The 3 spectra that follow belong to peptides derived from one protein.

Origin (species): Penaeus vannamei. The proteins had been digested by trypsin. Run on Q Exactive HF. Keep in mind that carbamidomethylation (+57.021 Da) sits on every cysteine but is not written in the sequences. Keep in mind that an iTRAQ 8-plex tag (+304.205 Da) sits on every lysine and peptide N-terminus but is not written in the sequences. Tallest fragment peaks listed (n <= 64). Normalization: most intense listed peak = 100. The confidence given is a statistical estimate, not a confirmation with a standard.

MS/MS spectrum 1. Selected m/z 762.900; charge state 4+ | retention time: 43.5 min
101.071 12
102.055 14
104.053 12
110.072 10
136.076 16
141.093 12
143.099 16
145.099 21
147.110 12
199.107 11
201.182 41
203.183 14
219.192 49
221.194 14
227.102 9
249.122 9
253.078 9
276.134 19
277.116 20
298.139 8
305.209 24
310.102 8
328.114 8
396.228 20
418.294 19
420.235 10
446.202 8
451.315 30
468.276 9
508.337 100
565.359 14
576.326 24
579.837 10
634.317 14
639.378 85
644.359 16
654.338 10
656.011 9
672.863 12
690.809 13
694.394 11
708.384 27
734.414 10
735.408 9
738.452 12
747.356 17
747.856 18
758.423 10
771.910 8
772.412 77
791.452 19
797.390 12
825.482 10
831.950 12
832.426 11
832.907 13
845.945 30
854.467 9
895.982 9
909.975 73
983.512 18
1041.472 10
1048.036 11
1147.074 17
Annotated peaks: y1 +K 451.315; y2 +G 508.337; y3 +M 639.378; y4 +V 738.452; y5 +S 825.482; b1 +Y 468.276; b4^2 +EKE 579.837; b5^2 +E 644.359; b6^2 +G 672.863; b7^2 +A 708.384; b8^2 +Q 772.412; b9^2 +F 845.945; b10^2 +Q 909.975; b11^2 +F 983.512; b12^2 +E 1048.036; b14-18^2 1147.074; int(FE-28) 249.122; int(QF) 276.134; int(FE) 277.116; imm(Q) 101.071; imm(E) 102.055; imm(M) 104.053; imm(Y) 136.076
ID: YEKEEGAQFQFEESVMGK
Estimated probability: 0.99

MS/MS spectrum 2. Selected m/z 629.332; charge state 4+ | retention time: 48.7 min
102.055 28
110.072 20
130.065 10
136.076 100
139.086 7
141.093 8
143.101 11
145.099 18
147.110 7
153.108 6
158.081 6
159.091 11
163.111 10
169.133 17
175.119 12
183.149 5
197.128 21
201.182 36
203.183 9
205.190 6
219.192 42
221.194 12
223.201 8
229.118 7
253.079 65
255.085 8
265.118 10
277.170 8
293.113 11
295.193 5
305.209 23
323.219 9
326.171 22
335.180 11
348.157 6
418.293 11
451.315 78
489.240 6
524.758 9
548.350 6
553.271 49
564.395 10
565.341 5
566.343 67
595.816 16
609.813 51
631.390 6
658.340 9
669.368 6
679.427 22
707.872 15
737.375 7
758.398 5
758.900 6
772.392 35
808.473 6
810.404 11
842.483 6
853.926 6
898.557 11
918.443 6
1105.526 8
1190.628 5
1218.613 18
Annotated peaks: y1 +K 451.315; y2 +D 566.343; y3 +I 679.427; y4 +E 808.473; b4 810.404; b6^2 +TH 524.758; b7 +G 1105.526; b7^2 553.271; b8 +L 1218.613; b8^2 609.813; b9^2 +P 658.340; b10^2 +V 707.872; b11^2 +E 772.392; b12^2 +Y 853.926; b13^2 +E 918.443; a8 1190.628; int(PV-28) 169.133; int(PV) 197.128; int(VE) 229.118; int(EY-28) 265.118; int(EY) 293.113; int(PVE) 326.171; imm(E) 102.055; imm(H) 110.072; imm(Y) 136.076; imm(W) 159.091; whole tag 305.209
ID: FGWDTHGLPVEYEIDK
Estimated probability: 0.99

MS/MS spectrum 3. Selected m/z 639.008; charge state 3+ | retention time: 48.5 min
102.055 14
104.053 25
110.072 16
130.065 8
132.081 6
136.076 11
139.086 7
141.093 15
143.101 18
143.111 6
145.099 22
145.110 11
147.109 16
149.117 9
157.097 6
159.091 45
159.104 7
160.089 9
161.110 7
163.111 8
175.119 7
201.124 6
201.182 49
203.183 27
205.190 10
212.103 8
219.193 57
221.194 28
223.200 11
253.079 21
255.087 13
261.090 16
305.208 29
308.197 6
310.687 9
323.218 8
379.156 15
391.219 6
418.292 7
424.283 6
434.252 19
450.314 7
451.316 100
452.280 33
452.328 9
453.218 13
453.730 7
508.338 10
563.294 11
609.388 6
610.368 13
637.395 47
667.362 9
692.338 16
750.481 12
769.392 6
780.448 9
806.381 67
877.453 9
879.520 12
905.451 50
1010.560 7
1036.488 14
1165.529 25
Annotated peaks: y1 +K 451.316; y2 +W 637.395; y3 +L 750.481; y4 +E 879.520; y5 +M 1010.560; b1 +E 434.252; b2 +E 563.294; b3 +E 692.338; b4 +N 806.381; b5 +V 905.451; b6 +M 1036.488; b7 +E 1165.529; y2-17^2 310.687; a5 877.453; int(ME) 261.090; imm(E) 102.055; imm(M) 104.053; imm(W) 159.091
ID: EEENVMELWK
Estimated probability: 0.99

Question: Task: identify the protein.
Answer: Isoleucine--tRNA ligase, cytoplasmic (C7M84_018898, A0A3R7NPF7).

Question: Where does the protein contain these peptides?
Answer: EEENVMELWK (105-114), FGWDTHGLPVEYEIDK (174-189), YEKEEGAQFQFEESVMGK (764-781).

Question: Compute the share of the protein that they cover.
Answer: Out of 1362 residues, 44; that is 3%.